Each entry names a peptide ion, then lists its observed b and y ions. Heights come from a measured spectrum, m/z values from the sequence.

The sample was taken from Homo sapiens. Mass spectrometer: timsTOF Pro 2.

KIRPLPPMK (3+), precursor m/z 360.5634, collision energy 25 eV
278.153 638 y2
375.206 446 y3
472.259 999 y4
495.340 255 b4
608.424 213 b5
705.477 213 b6

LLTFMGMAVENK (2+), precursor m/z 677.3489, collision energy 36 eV
227.175 790 b2
390.198 929 y3
489.267 999 y4
560.304 651 y5
748.366 232 y7
879.406 534 y8
1026.475 674 y9
1127.522 232 y10

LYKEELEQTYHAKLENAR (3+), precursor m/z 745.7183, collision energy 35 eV
277.155 540 b2
360.199 224 y3
365.714 214 y6²⁺
405.250 999 b3
469.762 500 y8²⁺
489.242 326 y4
534.292 336 b4
601.817 622 y10²⁺
602.326 326 y5
649.319 479 b10²⁺
663.335 224 b5
665.847 408 y11²⁺
717.849 224 b11²⁺
730.368 255 y12²⁺
730.421 438 y6
753.367 112 b12²⁺
776.419 255 b6
786.910 367 y13²⁺
801.458 102 y7
817.415 571 b13²⁺
851.431 571 y14²⁺
873.957 122 b14²⁺
915.953 560 y15²⁺
938.517 133 y8
980.000 102 y16²⁺
1033.520 112 b8
1061.532 560 y17²⁺
1297.631 285 b10

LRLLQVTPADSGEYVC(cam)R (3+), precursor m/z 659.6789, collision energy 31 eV
217.613 536 y3²⁺
312.713 608 b5²⁺
335.150 209 y2
383.277 318 b3
412.771 645 b7²⁺
434.218 254 y3
461.298 254 b8²⁺
493.206 618 y8²⁺
496.361 182 b4
577.251 999 y10²⁺
597.281 409 y4
597.846 227 b11²⁺
624.419 418 b5
627.775 209 y11²⁺
723.488 509 b6
726.324 182 y5
783.345 227 y6
824.535 218 b7
870.377 454 y7
985.404 100 y8
1056.442 327 y9
1107.652 427 b10
1153.494 436 y10
1254.542 336 y11

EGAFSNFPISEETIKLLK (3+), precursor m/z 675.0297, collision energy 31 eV
358.257 500 y6²⁺
373.281 265 y3
530.816 999 y9²⁺
587.358 112 y10²⁺
635.884 846 y11²⁺
709.419 357 y12²⁺
715.508 235 y6
766.440 102 y13²⁺
809.956 560 y14²⁺
844.550 510 y7
883.490 112 y15²⁺
947.520 112 y17²⁺
973.593 112 y8
1060.625 591 y9
1173.709 316 y10
1270.762 377 y11

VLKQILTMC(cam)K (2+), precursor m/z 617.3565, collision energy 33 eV
307.143 526 y2
438.184 247 y3
469.313 838 b4
539.232 623 y4
582.397 215 b5
652.316 612 y5
695.481 408 b6
765.400 526 y6
893.458 999 y7
1021.553 569 y8

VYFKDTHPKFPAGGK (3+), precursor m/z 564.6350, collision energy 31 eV
332.193 305 y4
401.235 621 y8²⁺
410.207 329 b3
429.246 707 y5
446.222 597 b7²⁺
520.288 500 y10²⁺
538.302 560 b4
558.795 305 b9²⁺
576.314 573 y6
577.801 767 y11²⁺
632.330 414 b10²⁺
641.849 999 y12²⁺
653.329 122 b5
704.409 366 y7
715.383 901 y13²⁺
716.375 658 b12²⁺
754.377 353 b6
773.396 719 b14²⁺
796.915 634 y14²⁺
801.462 646 y8
891.436 548 b7
938.521 134 y9
1039.568 597 y10
1154.595 305 y11
1263.652 292 b10